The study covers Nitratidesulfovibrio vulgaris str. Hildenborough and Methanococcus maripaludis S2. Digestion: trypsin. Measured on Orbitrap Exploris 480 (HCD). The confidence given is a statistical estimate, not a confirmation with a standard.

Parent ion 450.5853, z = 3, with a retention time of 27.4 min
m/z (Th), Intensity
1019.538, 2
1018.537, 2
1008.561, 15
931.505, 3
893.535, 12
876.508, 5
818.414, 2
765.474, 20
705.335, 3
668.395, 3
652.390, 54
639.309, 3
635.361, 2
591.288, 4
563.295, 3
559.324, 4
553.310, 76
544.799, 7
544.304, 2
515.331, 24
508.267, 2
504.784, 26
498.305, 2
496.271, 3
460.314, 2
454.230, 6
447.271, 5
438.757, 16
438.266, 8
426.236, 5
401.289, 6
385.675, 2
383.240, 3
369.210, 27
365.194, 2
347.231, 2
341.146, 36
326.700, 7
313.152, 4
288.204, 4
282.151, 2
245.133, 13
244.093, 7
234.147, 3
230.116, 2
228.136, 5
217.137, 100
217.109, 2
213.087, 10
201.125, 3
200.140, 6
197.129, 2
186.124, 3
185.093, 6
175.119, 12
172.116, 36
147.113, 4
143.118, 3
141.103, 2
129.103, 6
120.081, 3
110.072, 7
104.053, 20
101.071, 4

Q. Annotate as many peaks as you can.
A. Imm-Q at 101.071 | Imm-M at 104.053 | Imm-H at 110.072 | y1+ at 175.119 | int PD-CO at 185.093 | int NI-CO at 200.140 | int PD at 213.087 | a2+ at 217.137 | int NI at 228.136 | int DQ at 244.093 | b2+ at 245.133 | y2+ at 288.204 | y5++ at 326.700 | int PDQ at 341.146 | int IHN at 365.194 | y9+++ at 369.210 | y6++ at 383.240 | y3+ at 401.289 | y7-NH3++ at 438.757 | y7++ at 447.271 | int IPDQ at 454.230 | y8-NH3++ at 496.271 | y4-NH3+ at 498.305 | y8++ at 504.784 | y4+ at 515.331 | y9-H2O++ at 544.304 | y9-NH3++ at 544.799 | y9++ at 553.310 | int PDQIH at 591.288 | y5-NH3+ at 635.361 | y5+ at 652.390 | int PDQIHN at 705.335 | y6+ at 765.474 | y7-NH3+ at 876.508 | y7+ at 893.535 | y8+ at 1008.561

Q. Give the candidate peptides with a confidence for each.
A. MIPDQIHNILR
Certainty: 99%